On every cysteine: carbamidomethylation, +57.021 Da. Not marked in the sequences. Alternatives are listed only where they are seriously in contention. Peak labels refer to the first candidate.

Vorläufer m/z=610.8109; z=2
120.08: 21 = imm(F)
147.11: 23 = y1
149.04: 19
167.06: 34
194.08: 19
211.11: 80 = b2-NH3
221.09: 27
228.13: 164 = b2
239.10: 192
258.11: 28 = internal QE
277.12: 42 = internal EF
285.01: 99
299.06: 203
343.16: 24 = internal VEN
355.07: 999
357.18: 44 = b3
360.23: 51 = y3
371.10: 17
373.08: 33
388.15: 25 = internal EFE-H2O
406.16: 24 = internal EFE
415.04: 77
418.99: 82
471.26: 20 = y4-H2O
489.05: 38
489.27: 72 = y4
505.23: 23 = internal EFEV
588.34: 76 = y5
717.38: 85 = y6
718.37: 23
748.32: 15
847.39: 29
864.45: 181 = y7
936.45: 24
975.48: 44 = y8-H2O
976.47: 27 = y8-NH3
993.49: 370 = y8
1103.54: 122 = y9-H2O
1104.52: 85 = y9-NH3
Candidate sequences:
1) VQEFEVENVK (99%)
Precursor mass error: -1.0 ppm
Share of listed intensity explained: 46%
Backbone bonds with an ion: 7 of 9
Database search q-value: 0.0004
Protein: MKI67 FHA domain-interacting nucleolar phosphoprotein (LOC113500530, A0A7E5WAD3)
Protein positions: 247-256

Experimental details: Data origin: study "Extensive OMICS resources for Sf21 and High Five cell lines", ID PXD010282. Species listed for the study: Spodoptera frugiperda and Trichoplusia ni. Recorded for this sample: strain: High Five; material: cells; extract: tryptic peptides, high pH reversed-phase prefractionated; method: MaxQuant Andromeda peak list, HCD FTMS. Digest: trypsin. Charge deconvolution was applied to those fragments whose charge was readable.